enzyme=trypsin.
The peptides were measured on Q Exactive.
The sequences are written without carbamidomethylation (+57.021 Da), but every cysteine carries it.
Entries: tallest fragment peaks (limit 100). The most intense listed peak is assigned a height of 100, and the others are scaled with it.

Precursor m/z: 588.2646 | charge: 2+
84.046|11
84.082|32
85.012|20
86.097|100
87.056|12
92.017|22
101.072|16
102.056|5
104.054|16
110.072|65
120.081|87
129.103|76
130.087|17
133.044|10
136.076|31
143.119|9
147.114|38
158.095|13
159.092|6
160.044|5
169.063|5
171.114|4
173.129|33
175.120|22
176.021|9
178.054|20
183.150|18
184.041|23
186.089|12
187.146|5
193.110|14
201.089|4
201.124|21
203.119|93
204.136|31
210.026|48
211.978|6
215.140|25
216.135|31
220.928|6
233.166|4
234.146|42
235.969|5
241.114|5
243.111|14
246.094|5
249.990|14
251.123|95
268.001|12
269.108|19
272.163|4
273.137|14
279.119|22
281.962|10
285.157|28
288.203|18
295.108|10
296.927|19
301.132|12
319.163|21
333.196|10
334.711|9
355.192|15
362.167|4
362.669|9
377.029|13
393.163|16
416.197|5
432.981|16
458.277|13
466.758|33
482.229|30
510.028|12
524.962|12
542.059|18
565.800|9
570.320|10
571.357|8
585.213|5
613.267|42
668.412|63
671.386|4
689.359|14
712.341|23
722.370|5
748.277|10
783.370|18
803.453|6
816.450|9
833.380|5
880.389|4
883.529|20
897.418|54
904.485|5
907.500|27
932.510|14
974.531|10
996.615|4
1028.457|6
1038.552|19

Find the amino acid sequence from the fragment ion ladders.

Precursor (2+) at m/z 588.2646: neutral mass 1174.515 Da.

Starting from water plus a proton (19.018), the y series reads from the C-terminus:
y1 147.114: +128.096 = K
y2 204.136: +57.022 = G
y3 319.163: +115.027 = D
y4 482.229: +163.066 = Y
y5 613.267: +131.038 = M
y6 712.341: +99.074 = V
y7 783.370: +71.029 = A
y8 897.418: +114.048 = N
y9 1028.457: +131.039 = M
Whole peptide (MH+) minus the last y ion: 147.06 = F

The b series goes from the N-terminus, and its starting value is a proton (1.007):
b2 279.119: +278.112 = possibly F + M (order not shown)
b3 393.163: +114.044 = N

The assignment is FMNAVMYDGK, and calculation gives its mass as 1174.515 Da.

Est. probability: 99%
Peak annotations: 147.114 y1 | 204.136 y2 | 319.163 y3 | 482.229 y4 | 613.267 y5 | 712.341 y6 | 783.370 y7 | 897.418 y8 | 1028.457 y9 | 279.119 b2 | 393.163 b3 | 129.103 y1-H2O | 130.087 y1-NH3 | 880.389 y8-NH3 | 251.123 a2 | 285.157 internal NAV | 416.197 internal MNAV | 84.082 K-NH3 immonium | 87.056 N immonium | 104.054 M immonium | 120.081 F immonium | 136.076 Y immonium
Apparently also in the isolation window: QGGCEAYISKPISVPR, charge 3, m/z 587.97; its peaks: 175.120 y1 | 186.089 b2 | 243.111 b3 | 458.277 y4 | 571.357 y5 | 668.412 y6